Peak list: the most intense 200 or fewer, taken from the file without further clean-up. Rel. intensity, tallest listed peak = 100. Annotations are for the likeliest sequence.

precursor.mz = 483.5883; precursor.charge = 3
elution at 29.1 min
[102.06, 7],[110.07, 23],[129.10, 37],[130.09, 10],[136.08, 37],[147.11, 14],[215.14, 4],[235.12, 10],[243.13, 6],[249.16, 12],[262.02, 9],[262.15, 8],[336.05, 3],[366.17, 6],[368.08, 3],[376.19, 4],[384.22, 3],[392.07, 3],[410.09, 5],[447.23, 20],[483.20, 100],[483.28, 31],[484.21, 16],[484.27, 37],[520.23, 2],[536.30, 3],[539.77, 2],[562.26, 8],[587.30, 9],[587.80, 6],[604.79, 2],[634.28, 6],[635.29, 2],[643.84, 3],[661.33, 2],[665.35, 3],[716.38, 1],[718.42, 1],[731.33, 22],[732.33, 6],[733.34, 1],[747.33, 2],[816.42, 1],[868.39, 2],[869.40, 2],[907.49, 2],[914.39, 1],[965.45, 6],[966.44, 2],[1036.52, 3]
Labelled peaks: 262.15 -> y2 +SR, 520.23 -> y4 +EE, 634.28 -> y5 +N, 731.33 -> y6 +P, 366.17 -> y6²⁺, 868.39 -> y7 +H, 965.45 -> y8 +P, 539.77 -> y9²⁺ +L, 718.42 -> b6, 102.06 -> immonium E, 110.07 -> immonium H, 732.33 -> y6 13C, 733.34 -> y6 13C2
Putative peptide: KIELPHPNEESR
How sure: 99%
Chemical formula: C62H101N19O21 | Calculated mass: 1447.7419 Da | Precursor mass error: +0.8 ppm | Order not shown by the fragments: K1-E3, S11-R12

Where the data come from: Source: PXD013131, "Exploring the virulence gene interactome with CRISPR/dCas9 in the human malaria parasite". The sample is from Plasmodium falciparum 3D7. Conditions of this sample: strain: 3D7. Proteins were proteolysed with trypsin. Spectra were acquired by HCD fragmentation; the instrument was Q Exactive HF-X.